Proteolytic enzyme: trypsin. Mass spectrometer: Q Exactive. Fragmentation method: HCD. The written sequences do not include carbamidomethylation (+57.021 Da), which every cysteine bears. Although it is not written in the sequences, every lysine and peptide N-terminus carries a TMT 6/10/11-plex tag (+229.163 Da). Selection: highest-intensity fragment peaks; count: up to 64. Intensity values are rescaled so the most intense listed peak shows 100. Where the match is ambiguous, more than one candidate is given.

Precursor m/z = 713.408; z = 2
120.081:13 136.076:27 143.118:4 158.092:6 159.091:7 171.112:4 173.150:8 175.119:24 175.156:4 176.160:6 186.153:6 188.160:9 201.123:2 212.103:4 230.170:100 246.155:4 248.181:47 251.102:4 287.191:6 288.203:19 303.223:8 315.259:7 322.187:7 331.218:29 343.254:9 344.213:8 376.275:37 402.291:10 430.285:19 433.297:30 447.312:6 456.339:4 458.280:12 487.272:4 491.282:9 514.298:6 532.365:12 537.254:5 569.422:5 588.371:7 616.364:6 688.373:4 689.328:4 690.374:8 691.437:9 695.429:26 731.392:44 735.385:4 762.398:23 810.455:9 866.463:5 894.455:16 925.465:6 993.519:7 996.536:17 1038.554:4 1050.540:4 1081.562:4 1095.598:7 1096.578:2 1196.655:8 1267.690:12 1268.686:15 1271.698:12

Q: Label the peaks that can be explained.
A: y1 +K at 376.275 | y2 +G at 433.297 | y3 +V at 532.365 | y4 +Y at 695.429 | y5 +D at 810.455 | y6 +W at 996.536 | y7 +V at 1095.598 | b1 +T at 331.218 | b2 +V at 430.285 | b3 +W at 616.364 | b4 +D at 731.392 | b5 +Y at 894.455 | b6 +V at 993.519 | b7 +G at 1050.540 | a1 at 303.223 | a2 at 402.291 | a3 at 588.371 | a5 at 866.463 | imm. Y at 136.076 | imm. W at 159.091 | tag ion at 230.170

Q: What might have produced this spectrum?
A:
#1 TVWDYVGK (99%)

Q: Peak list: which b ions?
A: b1, b2, b3, b4, b5, b6 and b7.

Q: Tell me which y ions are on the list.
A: y1, y2, y3, y4, y5, y6 and y7.

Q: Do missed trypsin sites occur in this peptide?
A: No, none.